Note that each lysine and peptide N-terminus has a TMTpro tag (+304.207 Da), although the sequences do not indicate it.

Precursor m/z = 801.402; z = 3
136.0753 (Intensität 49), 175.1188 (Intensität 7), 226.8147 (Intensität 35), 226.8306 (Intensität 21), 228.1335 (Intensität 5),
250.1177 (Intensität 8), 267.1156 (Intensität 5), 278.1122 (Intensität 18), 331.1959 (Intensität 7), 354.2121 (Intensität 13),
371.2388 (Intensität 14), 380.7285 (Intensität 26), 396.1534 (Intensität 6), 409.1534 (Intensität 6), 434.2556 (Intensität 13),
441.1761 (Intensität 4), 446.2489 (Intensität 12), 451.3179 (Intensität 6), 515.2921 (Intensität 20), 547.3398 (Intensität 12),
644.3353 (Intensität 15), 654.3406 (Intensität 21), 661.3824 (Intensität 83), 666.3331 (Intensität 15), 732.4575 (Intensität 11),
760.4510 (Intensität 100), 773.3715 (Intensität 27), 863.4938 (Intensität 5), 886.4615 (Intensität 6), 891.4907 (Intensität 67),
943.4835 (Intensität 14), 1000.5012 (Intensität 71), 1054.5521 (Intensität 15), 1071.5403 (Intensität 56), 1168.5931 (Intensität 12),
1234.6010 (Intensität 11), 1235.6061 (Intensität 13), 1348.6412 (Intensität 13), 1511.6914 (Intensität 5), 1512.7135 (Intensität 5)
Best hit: ELNVMYNYAGGIEEGSPVR [99%]
Formula: C99[13C]7H165N25[15N]2O34S
Calculated mass: 2401.1909 Da
Explained intensity: 81%
Backbone bonds with an ion: 16 of 18
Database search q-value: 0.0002
Protein match: ABC-type organic solvent resistance transport system substrate-bindin protein (Bd3803, Q6MGW6)
Protein's organism: Bdellovibrio bacteriovorus
Precursor neutral mass: 2401.184 Da
Order not fixed by the main ion series: G15-S16, P17-V18
Labelled peaks: 136.08 (imm Y), 175.12 (y1), 228.13 (LN internal), 250.12 (YN-CO internal), 278.11 (YN internal), 354.21 (y3-NH3), 371.24 (y3), 409.15 (MYN internal), 434.26 (b1), 441.18 (YNY internal), 515.29 (y5), 547.34 (b2), 644.34 (y6), 661.38 (b3), 732.46 (a4), 760.45 (b4), 773.37 (y7), 863.49 (a5), 886.46 (y8), 891.49 (b5), 943.48 (y9), 1000.50 (y10), 1054.55 (b6), 1071.54 (y11), 1168.59 (b7), 1234.60 (y12), 1235.61 (y12 M+1), 1348.64 (y13)

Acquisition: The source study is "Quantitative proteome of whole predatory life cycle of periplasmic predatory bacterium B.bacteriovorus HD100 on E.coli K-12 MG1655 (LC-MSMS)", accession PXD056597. Taxonomy: Bdellovibrio bacteriovorus HD100. Enzyme: trypsin. The mass spectrometer was Orbitrap Fusion Lumos.